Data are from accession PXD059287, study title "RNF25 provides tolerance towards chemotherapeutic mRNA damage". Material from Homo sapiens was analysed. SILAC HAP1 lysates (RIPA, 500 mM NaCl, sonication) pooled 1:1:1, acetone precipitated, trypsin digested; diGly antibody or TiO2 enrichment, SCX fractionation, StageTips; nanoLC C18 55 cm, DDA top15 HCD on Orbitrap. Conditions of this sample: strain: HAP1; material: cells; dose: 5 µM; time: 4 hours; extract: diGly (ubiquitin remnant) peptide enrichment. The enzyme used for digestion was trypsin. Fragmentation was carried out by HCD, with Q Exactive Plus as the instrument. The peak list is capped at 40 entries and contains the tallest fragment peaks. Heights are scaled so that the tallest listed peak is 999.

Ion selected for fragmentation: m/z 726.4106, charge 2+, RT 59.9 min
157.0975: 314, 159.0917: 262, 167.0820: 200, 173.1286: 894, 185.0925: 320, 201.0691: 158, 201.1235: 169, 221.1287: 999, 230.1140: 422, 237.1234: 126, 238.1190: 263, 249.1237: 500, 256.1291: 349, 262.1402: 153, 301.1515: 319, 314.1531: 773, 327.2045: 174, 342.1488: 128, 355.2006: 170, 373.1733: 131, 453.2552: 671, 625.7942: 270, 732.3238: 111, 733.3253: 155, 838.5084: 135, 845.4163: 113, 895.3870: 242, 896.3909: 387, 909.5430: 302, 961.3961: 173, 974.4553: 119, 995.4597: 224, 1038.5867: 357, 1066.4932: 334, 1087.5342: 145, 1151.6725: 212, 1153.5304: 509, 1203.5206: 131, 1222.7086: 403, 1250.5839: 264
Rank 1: TQALEAQIVALER[Label:13C(6)15N(4)] [0.85]
Elemental formula: C56[13C]6H108N14[15N]4O21; Precursor mass error: +3.3 ppm; Matched intensity: 18%; Neutral mass: 1450.807 Da; Order not fixed by the main ion series: T1-Q2, Q7-R13
Annotation:
mz,ion
230.1140,b2
301.1515,b3
838.5084,y7
909.5430,y8
1038.5867,y9
1151.6725,y10
1222.7086,y11